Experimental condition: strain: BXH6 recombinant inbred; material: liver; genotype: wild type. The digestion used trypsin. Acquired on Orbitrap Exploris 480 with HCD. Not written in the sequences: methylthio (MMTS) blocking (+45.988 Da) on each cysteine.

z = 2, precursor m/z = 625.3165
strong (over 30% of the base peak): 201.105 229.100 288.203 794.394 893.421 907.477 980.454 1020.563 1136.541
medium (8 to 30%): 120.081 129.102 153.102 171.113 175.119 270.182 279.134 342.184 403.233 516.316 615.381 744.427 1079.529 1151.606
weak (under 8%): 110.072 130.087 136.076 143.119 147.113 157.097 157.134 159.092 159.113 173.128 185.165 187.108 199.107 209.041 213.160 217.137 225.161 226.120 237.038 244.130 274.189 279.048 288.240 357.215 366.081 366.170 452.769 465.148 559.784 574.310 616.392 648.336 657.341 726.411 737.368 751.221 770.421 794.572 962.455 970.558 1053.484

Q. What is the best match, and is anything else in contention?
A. LGVSCEVIDLR [99%]

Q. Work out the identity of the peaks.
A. 175.119 y1; 288.203 y2; 403.233 y3; 516.316 y4; 615.381 y5; 744.427 y6; 893.421 y7; 980.454 y8; 1079.529 y9; 1136.541 y10; 171.113 b2; 270.182 b3; 357.215 b4; 726.411 y6-H2O; 962.455 y8-H2O; 153.102 b2-H2O; 143.119 a2; 129.102 GV-CO internal; 157.097 GV internal; 159.113 VS-CO internal; 185.165 VI-CO internal; 187.108 VS internal; 209.041 SC-CO internal; 213.160 VI internal; 226.120 GVS-H2O internal; 237.038 SC internal; 244.130 GVS internal; 279.048 CE internal; 366.081 SCE internal; 465.148 VSCE internal